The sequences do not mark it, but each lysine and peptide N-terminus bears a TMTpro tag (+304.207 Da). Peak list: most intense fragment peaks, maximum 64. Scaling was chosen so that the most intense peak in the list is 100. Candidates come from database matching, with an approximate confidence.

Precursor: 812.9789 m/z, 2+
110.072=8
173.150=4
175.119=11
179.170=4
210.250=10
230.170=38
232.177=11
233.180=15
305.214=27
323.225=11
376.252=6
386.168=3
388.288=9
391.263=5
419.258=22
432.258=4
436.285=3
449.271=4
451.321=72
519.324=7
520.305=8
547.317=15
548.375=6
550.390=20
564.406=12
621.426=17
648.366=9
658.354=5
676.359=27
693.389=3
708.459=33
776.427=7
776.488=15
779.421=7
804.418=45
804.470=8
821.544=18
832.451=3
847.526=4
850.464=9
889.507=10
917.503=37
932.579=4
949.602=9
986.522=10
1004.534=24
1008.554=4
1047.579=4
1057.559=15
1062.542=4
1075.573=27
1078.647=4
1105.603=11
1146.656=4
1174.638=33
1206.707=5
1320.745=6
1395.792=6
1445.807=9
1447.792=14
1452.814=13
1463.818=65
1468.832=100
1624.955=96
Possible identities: {"NQEQLSAVK": "almost certain, 99%"}
Elemental formula: C58[13C]14H123N15[15N]4O22
Calculated monoisotopic mass: 1623.9441 Da
Precursor error: -0.5 ppm
Matched intensity: 58%
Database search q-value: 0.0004
Source protein: Nebulette (NEBL, O76041)
Protein's organism: Homo sapiens
Measured neutral mass: 1623.943 Da
Residues the ladder does not order: none
Identified fragments: 305.214 (tag ion) | 386.168 (int. QEQ) | 391.263 (a1) | 419.258 (b1) | 451.321 (y1) | 519.324 (a2) | 547.317 (b2) | 550.390 (y2) | 621.426 (y3) | 648.366 (a3) | 658.354 (b3-H2O) | 676.359 (b3) | 708.459 (y4) | 776.427 (a4) | 804.418 (b4) | 804.470 (prec-NH3 2+) | 821.544 (y5) | 889.507 (a5) | 917.503 (b5) | 932.579 (y6-NH3) | 949.602 (y6) | 986.522 (b6-H2O) | 1004.534 (b6) | 1047.579 (a7) | 1057.559 (b7-H2O) | 1075.573 (b7) | 1078.647 (y7) | 1174.638 (b8) | 1206.707 (y8) | 1624.955 (prec)

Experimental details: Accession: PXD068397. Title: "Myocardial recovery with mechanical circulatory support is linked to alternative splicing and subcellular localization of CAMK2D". The sample was taken from Homo sapiens. The proteins were cleaved with trypsin. Instrument | Q Exactive HF-X. Fragment peaks have been charge-reduced to 1+ wherever their charge could be determined.